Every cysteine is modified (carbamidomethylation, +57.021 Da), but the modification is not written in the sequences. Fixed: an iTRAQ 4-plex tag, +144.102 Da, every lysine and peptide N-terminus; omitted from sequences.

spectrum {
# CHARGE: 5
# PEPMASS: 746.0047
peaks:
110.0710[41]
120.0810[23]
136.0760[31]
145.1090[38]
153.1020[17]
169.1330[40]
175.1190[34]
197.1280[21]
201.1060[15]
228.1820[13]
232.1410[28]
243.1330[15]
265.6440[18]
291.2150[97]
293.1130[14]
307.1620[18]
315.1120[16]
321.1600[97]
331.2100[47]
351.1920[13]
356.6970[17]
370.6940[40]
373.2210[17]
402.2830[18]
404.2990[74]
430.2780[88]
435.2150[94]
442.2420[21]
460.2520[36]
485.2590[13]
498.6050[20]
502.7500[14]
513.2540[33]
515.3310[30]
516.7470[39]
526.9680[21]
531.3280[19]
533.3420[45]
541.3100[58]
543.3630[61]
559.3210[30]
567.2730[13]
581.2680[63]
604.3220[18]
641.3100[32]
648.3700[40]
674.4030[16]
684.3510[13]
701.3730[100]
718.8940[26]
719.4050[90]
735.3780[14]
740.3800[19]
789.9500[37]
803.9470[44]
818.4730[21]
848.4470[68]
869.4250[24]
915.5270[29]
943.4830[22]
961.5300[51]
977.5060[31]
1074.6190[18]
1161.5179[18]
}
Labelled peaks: [(110.0710, "immonium H"), (136.0760, "immonium Y"), (145.1090, "whole tag"), (232.1410, "b1+"), (291.2150, "y1+"), (331.2100, "b2+"), (402.2830, "a3+"), (404.2990, "y2+"), (430.2780, "b3+"), (498.6050, "b13+++"), (515.3310, "y3-H2O+"), (533.3420, "y3+"), (543.3630, "b4+"), (648.3700, "y4+"), (674.4030, "b5+"), (718.8940, "b12++"), (719.4050, "y5+"), (735.3780, "int PDKYS"), (803.9470, "b14++"), (818.4730, "y6+"), (915.5270, "y7+")]
Ranked matches:
1. SVVLMSHLGRPDGIPMPDKYSLEPVADELK, 99%
PTMs: only the fixed ones
Elemental formula: C158[13C]9H273N40[15N]3O48S2
Bonds covered: 15 of 29
Protein match: Phosphoglycerate kinase 2 (Pgk2, P09041)
Residues: 57-86
Residues the ladder does not order: S6-D12, P15-E23

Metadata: Organism: Mus musculus. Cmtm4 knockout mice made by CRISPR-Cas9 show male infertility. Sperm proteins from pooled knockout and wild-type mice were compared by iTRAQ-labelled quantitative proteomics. Sample conditions: material: sperm; itraq mix: Cmtm4 knockout and wild type. Proteins were digested with trypsin. Spectra from Q Exactive.